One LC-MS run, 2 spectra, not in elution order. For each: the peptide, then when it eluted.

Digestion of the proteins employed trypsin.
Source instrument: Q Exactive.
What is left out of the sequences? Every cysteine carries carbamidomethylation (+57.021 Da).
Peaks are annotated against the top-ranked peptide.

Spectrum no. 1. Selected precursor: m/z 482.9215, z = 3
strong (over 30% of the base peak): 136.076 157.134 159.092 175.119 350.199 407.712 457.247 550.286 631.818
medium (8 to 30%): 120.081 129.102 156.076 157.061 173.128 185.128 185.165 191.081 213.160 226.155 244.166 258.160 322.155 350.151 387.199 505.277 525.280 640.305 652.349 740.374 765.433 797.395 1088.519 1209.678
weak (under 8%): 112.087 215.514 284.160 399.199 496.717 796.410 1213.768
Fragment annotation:
112.09 → imm R-NH3
136.08 → imm Y
157.13 → a2
159.09 → imm W
175.12 → y1
185.13 → b2
322.16 → int YW-CO
350.15 → int YW
350.20 → y6++
387.20 → y3
399.20 → y7-NH3++
407.71 → y7++
457.25 → y8++
550.29 → y9++
631.82 → y10++
796.41 → y7-H2O
797.40 → y7-NH3
Candidate peptides:
  ALYWVN[Deamidated]GRVPDR [very high]
RT (min): 27.5

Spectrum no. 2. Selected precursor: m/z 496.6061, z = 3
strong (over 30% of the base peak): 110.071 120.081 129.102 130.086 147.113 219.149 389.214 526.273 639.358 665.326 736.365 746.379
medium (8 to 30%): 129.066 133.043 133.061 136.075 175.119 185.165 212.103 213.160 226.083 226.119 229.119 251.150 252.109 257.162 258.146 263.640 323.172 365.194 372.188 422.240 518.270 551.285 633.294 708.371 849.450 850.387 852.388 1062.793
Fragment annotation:
110.07 → imm H
129.10 → y1-H2O
130.09 → y1-NH3
147.11 → y1
226.12 → int PQ
229.12 → int VE
251.15 → int IH
252.11 → int HN
257.16 → y2-H2O
258.15 → y2-NH3
263.64 → y4++
323.17 → b3
365.19 → int IHN
372.19 → y3-NH3
389.21 → y3
422.24 → b4
526.27 → y4
551.29 → b5
639.36 → y5
665.33 → b6
708.37 → a7
736.37 → b7
849.45 → b8
Candidate peptides:
  PPQVENAIIHNQK [very high]
RT (min): 18.0